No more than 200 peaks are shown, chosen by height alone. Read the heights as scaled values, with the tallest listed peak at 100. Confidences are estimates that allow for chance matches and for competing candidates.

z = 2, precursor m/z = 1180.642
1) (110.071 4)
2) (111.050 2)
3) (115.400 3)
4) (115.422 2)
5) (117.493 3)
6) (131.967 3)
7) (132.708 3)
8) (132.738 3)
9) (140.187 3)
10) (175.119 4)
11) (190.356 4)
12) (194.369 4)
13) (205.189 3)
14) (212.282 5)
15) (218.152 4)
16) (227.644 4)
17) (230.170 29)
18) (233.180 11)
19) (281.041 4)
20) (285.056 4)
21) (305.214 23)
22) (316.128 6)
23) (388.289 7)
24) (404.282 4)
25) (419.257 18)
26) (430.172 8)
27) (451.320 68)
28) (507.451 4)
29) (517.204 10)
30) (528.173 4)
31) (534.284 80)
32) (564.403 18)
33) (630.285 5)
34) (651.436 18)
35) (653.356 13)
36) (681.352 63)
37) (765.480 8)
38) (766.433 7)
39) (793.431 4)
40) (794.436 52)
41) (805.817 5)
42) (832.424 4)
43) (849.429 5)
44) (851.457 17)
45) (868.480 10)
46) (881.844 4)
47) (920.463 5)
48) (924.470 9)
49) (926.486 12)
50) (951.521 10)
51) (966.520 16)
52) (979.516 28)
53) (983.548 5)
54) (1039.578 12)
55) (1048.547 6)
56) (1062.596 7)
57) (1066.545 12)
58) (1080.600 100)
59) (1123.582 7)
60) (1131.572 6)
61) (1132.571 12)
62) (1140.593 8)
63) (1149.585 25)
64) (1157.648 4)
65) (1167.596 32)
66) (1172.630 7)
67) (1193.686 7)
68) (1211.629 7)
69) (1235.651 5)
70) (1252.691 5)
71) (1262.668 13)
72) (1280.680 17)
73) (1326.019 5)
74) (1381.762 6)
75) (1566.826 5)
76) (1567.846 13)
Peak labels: 1080.60 (y6), 534.28 (b2), 451.32 (y1), 681.35 (b3), 794.44 (b4), 1167.60 (b8), 979.52 (b6), 1149.59 (b8-H2O), 305.21 (whole tag), 419.26 (b1), 564.40 (y2), 651.44 (y3), 851.46 (b5), 1280.68 (b9), 966.52 (y5-NH3), 653.36 (a3), 1262.67 (b9-H2O), 1066.55 (b7), 517.20 (internal PW(diox)NS), 951.52 (a6), 430.17 (internal PW(diox)N), 765.48 (y4), 1193.69 (y7), 1062.60 (y6-H2O), 316.13 (internal PW(diox)), 1048.55 (b7-H2O), 1381.76 (y9), 1252.69 (a9), 630.29 (internal PW(diox)NSL), 983.55 (y5)
Peptide candidates:
1) (tmtpro)-NDFIGQSTIPW(diox)NSLK(tmtpro): 90%
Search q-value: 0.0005
Protein: 1-phosphatidylinositol 4,5-bisphosphate phosphodiesterase delta-1 (Plcd1, Q8R3B1)
Position in protein: 713-727
Neutral mass: 2359.269 Da

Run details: Organism: Mus musculus. Experimental condition: strain: C57BL/6J; genotype: wild type; mixed in run: ages 6, 15, 24 and 30 months. The peptides result from digestion with trypsin. MS/MS acquired on Orbitrap Fusion Lumos.